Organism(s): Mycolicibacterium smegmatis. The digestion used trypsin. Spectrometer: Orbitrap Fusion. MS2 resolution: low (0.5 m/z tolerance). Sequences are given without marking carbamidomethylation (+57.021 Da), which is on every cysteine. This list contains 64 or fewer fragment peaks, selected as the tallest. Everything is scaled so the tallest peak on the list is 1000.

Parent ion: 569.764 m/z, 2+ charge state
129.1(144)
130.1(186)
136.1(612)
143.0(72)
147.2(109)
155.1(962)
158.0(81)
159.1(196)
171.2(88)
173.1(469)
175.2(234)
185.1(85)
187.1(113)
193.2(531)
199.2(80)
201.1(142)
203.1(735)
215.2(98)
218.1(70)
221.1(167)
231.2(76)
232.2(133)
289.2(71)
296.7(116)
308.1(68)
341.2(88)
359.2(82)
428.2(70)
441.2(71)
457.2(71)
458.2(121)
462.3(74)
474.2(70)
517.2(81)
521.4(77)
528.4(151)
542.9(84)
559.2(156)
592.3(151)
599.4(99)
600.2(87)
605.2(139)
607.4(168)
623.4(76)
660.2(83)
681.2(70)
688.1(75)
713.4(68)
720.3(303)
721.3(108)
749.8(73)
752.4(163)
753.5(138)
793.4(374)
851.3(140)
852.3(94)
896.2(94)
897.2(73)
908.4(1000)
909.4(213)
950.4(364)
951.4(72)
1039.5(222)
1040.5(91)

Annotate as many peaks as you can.
171.2: y2-H2O, 203.1: a2, 231.2: b2, 607.4: y5, 793.4: y7, 908.4: y8, 909.4: y8 13C, 950.4: b8, 951.4: b8 13C, 1039.5: y9, 1040.5: y9 13C

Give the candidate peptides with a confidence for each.
VMDADRFDVA - 99%

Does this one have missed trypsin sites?
1 in total, after R6.

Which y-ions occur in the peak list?
y5, y7, y8 and y9.